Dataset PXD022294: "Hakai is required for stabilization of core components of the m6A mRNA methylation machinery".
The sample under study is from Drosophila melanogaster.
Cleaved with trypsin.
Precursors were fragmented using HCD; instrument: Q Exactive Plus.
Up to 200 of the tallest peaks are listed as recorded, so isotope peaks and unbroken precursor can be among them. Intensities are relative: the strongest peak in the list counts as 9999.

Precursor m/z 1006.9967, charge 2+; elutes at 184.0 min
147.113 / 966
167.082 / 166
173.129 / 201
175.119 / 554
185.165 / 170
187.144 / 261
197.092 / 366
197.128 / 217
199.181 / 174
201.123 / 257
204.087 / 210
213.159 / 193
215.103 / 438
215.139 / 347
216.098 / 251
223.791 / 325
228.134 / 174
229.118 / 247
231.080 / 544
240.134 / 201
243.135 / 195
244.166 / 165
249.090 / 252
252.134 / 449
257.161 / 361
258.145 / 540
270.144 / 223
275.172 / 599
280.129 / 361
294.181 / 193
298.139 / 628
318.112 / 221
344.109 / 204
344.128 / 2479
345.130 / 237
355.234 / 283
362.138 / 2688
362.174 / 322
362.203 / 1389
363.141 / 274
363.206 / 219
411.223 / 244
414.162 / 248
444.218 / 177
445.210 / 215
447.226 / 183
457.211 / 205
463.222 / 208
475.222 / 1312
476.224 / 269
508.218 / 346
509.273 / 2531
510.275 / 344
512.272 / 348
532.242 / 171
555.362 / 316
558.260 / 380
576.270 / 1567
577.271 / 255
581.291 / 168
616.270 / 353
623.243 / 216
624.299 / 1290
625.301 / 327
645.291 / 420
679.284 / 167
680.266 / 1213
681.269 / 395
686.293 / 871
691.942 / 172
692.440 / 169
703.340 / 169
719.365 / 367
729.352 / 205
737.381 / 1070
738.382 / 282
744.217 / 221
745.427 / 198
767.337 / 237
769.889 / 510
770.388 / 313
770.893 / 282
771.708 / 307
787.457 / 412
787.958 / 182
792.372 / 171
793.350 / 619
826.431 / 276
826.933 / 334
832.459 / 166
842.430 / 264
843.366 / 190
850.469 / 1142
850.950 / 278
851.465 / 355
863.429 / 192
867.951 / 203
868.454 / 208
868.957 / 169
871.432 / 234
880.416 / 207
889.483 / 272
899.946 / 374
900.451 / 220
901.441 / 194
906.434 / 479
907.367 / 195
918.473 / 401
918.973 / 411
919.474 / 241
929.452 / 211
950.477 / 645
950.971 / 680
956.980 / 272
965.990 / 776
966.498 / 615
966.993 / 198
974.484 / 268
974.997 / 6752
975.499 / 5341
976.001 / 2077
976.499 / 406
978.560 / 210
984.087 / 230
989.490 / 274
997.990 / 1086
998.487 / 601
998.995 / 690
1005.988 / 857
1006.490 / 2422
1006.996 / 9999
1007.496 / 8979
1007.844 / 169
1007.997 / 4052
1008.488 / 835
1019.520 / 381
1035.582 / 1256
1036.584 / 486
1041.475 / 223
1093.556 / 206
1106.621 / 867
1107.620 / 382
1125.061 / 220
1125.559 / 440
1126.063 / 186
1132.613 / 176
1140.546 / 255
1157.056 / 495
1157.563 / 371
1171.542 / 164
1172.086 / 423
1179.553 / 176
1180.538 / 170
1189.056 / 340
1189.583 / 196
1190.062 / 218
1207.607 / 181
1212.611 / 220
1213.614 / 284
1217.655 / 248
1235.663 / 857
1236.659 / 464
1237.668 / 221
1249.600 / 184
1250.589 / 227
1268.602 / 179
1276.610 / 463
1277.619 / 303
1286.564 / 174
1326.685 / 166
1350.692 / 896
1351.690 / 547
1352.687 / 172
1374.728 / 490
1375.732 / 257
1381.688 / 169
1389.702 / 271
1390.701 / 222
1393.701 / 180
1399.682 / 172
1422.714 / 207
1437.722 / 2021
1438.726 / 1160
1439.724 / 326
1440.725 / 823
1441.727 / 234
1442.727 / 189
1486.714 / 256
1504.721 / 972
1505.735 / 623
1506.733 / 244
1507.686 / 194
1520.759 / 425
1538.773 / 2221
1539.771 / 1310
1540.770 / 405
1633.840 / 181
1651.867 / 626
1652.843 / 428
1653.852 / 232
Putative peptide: [Acetyl]-ATM[Oxidation]LTSDEAGKLLDFSQK
Confidence: near certain
Protein match: Exportin-1 (emb, Q9TVM2)
Protein positions: 2-19
Taxon: Drosophila melanogaster
Precursor neutral mass: 2011.979 Da
Peak labels:
m/z 147.113: y1
m/z 187.144: int(LT-CO)
m/z 197.092: b2-H2O
m/z 197.128: int(LT-H2O)
m/z 201.123: int(LD-CO)
m/z 215.103: b2
m/z 215.139: int(LT)
m/z 216.098: int(SQ)
m/z 229.118: int(LD)
m/z 231.080: int(TM[Oxidation]-H2O)
m/z 249.090: int(TM[Oxidation])
m/z 257.161: y2-H2O
m/z 258.145: y2-NH3
m/z 275.172: y2
m/z 298.139: b3-CH4SO
m/z 344.128: b3-H2O
m/z 345.130: b3-H2O M+1
m/z 362.138: b3
m/z 362.174: int(TM[Oxidation]L)
m/z 362.203: y3
m/z 363.141: b3 M+1
m/z 363.206: y3 M+1
m/z 411.223: b4-CH4SO
m/z 447.226: a4
m/z 457.211: b4-H2O
m/z 463.222: int(TM[Oxidation]LT)
m/z 475.222: b4
m/z 476.224: b4 M+1
m/z 509.273: y4
m/z 510.275: y4 M+1
m/z 512.272: b5-CH4SO
m/z 558.260: b5-H2O
m/z 576.270: b5
m/z 577.271: b5 M+1
m/z 624.299: y5
m/z 625.301: y5 M+1
m/z 645.291: b6-H2O
m/z 719.365: y13++
m/z 737.381: y6
m/z 738.382: y6 M+1
m/z 769.889: y14++
m/z 770.388: y14++ M+1
m/z 770.893: y14++ M+2
m/z 826.431: y15++
m/z 826.933: y15++ M+1
m/z 832.459: y7-H2O
m/z 850.469: y7
m/z 851.465: y7 M+1
m/z 867.951: y16-CH4SO++
m/z 868.454: y16-CH4SO++ M+1
m/z 868.957: y16-CH4SO++ M+2
m/z 899.946: y16++
m/z 900.451: y16++ M+1
m/z 907.367: b8
m/z 918.473: y17-CH4SO++
m/z 918.973: y17-CH4SO++ M+1
m/z 919.474: y17-CH4SO++ M+2
m/z 950.477: y17++
m/z 950.971: y17++ M+1
m/z 974.997: precursor-CH4SO++
m/z 975.499: precursor-CH4SO++ M+1
m/z 976.001: precursor-CH4SO++ M+2
m/z 976.499: precursor-CH4SO++ M+3
m/z 978.560: y8
m/z 997.990: precursor-H2O++
m/z 998.487: precursor-H2O++ M+1
m/z 998.995: precursor-H2O++ M+2
m/z 1006.996: precursor++
m/z 1007.496: precursor++ M+1
m/z 1007.997: precursor++ M+2
m/z 1035.582: y9
m/z 1036.584: y9 M+1
m/z 1106.621: y10
m/z 1107.620: y10 M+1
m/z 1212.611: b12-CH4SO
m/z 1213.614: b12-CH4SO M+1
m/z 1217.655: y11-H2O
m/z 1235.663: y11
m/z 1236.659: y11 M+1
m/z 1237.668: y11 M+2
m/z 1276.610: b12
m/z 1277.619: b12 M+1
m/z 1350.692: y12
m/z 1351.690: y12 M+1
m/z 1352.687: y12 M+2
m/z 1389.702: b13
m/z 1390.701: b13 M+1
m/z 1437.722: y13
m/z 1438.726: y13 M+1
m/z 1439.724: y13 M+2
m/z 1440.725: b14-CH4SO
m/z 1441.727: b14-CH4SO M+1
m/z 1442.727: b14-CH4SO M+2
m/z 1486.714: b14-H2O
m/z 1504.721: b14
m/z 1505.735: b14 M+1
m/z 1506.733: b14 M+2
m/z 1520.759: y14-H2O
m/z 1538.773: y14
m/z 1539.771: y14 M+1
m/z 1540.770: y14 M+2
m/z 1633.840: y15-H2O
m/z 1651.867: y15